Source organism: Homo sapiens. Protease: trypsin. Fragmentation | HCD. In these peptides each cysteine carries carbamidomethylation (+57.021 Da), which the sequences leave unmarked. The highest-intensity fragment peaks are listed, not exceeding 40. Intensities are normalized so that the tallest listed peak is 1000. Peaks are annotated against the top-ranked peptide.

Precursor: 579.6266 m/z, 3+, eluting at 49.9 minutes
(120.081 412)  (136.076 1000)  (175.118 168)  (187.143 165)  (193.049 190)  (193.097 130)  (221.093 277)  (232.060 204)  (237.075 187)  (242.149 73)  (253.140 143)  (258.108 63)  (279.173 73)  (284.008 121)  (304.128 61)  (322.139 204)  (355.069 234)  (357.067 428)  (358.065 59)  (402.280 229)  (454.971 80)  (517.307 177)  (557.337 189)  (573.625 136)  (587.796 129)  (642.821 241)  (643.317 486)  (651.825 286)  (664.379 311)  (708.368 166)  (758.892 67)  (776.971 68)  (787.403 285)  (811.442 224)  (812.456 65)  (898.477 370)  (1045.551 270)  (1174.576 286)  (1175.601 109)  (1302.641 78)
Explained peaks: 175.118 is y1 | 402.280 is y3 | 517.307 is y4 | 664.379 is y5 | 811.442 is y6 | 898.477 is y7 | 1045.551 is y8 | 1174.576 is y9 | 587.796 is y9²⁺ | 1302.641 is y10 | 651.825 is y10²⁺ | 708.368 is y11²⁺ | 758.892 is y12²⁺ | 787.403 is y13²⁺ | 221.093 is b2 | 322.139 is b3 | 642.821 is y10-H2O²⁺ | 643.317 is y10-NH3²⁺ | 304.128 is b3-H2O | 193.097 is a2 | 573.625 is p-H2O³⁺ | 242.149 is int. LQ | 258.108 is int. QE | 120.081 is F immonium | 136.076 is Y immonium
Candidate sequences:
#1 YGTLQEFSFFDKVR - 0.99
Modifications: none
Elemental formula: C82H117N19O23
Theoretical neutral mass: 1735.8570 Da
Source protein: Paired amphipathic helix protein Sin3b (SIN3B, O75182)
Location: 302-315
Organism: Homo sapiens